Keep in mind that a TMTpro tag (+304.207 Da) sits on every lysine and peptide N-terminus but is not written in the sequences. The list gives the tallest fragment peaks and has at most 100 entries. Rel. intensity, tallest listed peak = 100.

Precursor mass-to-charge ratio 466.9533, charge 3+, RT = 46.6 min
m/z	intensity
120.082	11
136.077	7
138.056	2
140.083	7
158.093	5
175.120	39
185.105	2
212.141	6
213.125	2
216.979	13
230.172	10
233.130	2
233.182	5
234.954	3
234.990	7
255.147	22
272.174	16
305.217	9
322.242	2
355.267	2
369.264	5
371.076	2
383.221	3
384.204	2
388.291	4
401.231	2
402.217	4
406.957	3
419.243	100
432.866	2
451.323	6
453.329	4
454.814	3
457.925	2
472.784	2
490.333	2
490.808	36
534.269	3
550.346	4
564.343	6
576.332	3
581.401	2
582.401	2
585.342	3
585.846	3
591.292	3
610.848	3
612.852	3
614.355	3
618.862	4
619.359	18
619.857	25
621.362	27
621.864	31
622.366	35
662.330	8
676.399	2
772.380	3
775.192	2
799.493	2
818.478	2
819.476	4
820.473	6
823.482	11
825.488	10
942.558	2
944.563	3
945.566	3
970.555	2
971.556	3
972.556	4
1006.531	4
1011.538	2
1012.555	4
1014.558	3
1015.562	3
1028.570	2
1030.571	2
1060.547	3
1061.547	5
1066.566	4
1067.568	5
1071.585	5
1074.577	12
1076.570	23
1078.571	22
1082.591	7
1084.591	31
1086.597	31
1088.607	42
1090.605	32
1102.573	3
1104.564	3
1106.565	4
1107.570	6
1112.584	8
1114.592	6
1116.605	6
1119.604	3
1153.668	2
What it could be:
1) KAGDFPR (99%)
Modifications: only the fixed ones
Error: +7.5 ppm
Intensity explained: 31%
Bond coverage: 6 of 6
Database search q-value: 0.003
Protein: Bis(5'-adenosyl)-triphosphatase (Fhit, O89106)
Species: Mus musculus
Neutral mass: 1397.838 Da
Peak annotations: [(120.082, "Imm-F"), (158.093, "y1-NH3"), (175.120, "y1"), (255.147, "y2-NH3"), (272.174, "y2"), (305.217, "cleaved tag"), (369.264, "b1++"), (401.231, "y3-H2O"), (402.217, "y3-NH3"), (419.243, "y3"), (490.808, "b4++"), (534.269, "y4"), (564.343, "b5++"), (591.292, "y5"), (662.330, "y6")]

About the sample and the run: Derived from Mus musculus. The sample: run type: fraction series; material: hippocampus; fraction: 6. The sample was digested using trypsin. Instrument: Orbitrap Exploris 480; fragmentation: HCD.